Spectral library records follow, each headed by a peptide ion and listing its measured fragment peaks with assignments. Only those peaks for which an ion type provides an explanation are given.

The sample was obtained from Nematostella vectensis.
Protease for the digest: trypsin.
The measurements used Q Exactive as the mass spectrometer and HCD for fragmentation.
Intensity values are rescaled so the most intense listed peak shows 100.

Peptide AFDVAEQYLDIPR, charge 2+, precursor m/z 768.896
120.0814 69 imm F
136.0762 5 imm Y
171.1129 5 internal-VA
175.1199 12 y1
187.1084 22 internal-DV-CO
191.1186 43 a2
201.0872 5 internal-AE
215.1045 8 internal-DV
219.1136 30 b2
240.0993 6 internal-EQ-H2O
255.1459 8 y2-NH3
258.1091 7 internal-EQ
263.1040 15 internal-FD
272.1727 64 y2
286.1405 10 internal-DVA
306.1441 9 a3
329.1452 5 internal-AEQ
334.1406 100 b3
385.2570 35 y3
433.2102 15 b4
476.2519 5 a5
500.2841 20 y4
504.2469 7 b5
613.3697 18 y5
776.4329 29 y6
904.4911 32 y7
1033.5337 49 y8
1104.5726 76 y9
1203.6417 12 y10
1318.6658 20 y11
Confidence: secure

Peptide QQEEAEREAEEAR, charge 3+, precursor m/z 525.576
112.0874 3 imm R-NH3
158.0927 7 y1-NH3
175.1198 23 y1
239.1142 7 b2-H2O
240.0986 32 b2-NH3
241.0827 9 internal-EE-H2O
246.1569 50 y2
259.0934 3 internal-EE
357.1906 3 y3-H2O
369.1404 7 b3-NH3
375.2006 9 y3
430.7161 16 y7++
486.2343 3 y4-H2O
495.2373 16 y8++
504.2424 12 y4
519.5715 100 precursor-H2O+++
530.7571 43 y9++
575.2785 7 y5
586.2721 10 y10-H2O++
595.2783 30 y10++
650.7947 14 y11-H2O++
656.2776 10 b11-H2O++
659.7996 48 y11++
704.3217 6 y6
715.3141 8 y12-NH3++
723.8293 5 y12++
Confidence: secure

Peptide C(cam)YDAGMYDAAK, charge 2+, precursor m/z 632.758
104.0536 6 imm M
129.1027 21 y1-H2O
130.0869 10 y1-NH3
133.0435 31 a1
136.0760 26 imm Y
147.1134 13 y1
201.1241 7 y2-NH3
218.1511 7 y2
244.0932 6 internal-DAG
289.1879 16 y3
296.1071 100 a2
324.1018 15 b2
404.2151 8 y4
439.1305 28 b3
567.2773 10 y5
623.7485 6 precursor-H2O++
698.3181 6 y6
755.3405 31 y7
826.3804 26 y8
923.3999 2 y9-H2O
941.4067 47 y9
Confidence: secure

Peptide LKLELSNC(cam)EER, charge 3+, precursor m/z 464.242
102.0558 78 imm E
133.0437 49 imm C(cam)
175.1197 93 y1
242.1871 27 b2
286.1511 20 y2-H2O
297.1209 21 y4++
304.1626 100 y2
415.1950 21 y3-H2O
433.2060 58 y3
484.3159 33 b4
593.2344 80 y4
690.2513 35 y5-NH3
707.2797 40 y5
777.2840 35 y6-NH3
794.3104 27 y6
Confidence: secure

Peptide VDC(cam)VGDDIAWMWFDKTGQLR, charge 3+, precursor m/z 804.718
175.1191 19 y1
187.1083 31 a2
201.1245 22 internal-DI-CO
215.1036 40 b2
229.1193 17 internal-DI
232.1118 64 internal-C(cam)V-CO
242.1509 9 internal-QL
258.1241 11 internal-AW
260.1071 16 internal-C(cam)V
263.1044 9 internal-FD
276.0660 31 internal-DC(cam)
288.0828 14 internal-GDD
299.1738 9 internal-GQL
300.1568 12 internal-DIA
347.1404 17 a3
375.1347 92 b3
401.1682 12 internal-GDDI
473.2835 14 y4
574.3350 17 y5
575.8050 11 y9++
641.3217 10 y10++
702.4277 27 y6
734.3646 17 y11++
769.8862 20 y12++
817.4597 23 y7
826.4267 10 y13++
826.9305 14 y13++ 13C
883.9431 15 y14++
941.4429 8 y15++
941.9483 15 y15++ 13C
964.5279 28 y8
969.9668 68 y16++
970.4663 100 y16++ 13C
1019.5007 24 y17++
1099.5177 9 y18++
1150.6064 49 y9
1281.6431 46 y10
1467.7155 29 y11
1538.7588 19 y12
Confidence: secure